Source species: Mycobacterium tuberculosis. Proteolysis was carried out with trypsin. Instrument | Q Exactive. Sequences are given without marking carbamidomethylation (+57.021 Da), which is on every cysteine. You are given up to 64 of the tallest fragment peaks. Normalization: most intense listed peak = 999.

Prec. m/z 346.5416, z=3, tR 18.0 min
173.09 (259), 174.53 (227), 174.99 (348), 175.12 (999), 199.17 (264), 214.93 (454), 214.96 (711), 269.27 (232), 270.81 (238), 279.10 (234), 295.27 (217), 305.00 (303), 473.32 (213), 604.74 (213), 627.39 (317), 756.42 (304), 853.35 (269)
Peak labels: y1 +R = 175.12; y4 +AVK = 473.32; y6 +GP = 627.39
Candidate peptides:
1) LPAEGPAVKR [probable, 90%]
Molecular formula: C46H80N14O13 | Calculated mass: 1036.6029 Da | Error: +0.0 ppm | Explained intensity: 26% | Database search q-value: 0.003 | Taxon: Mycobacterium tuberculosis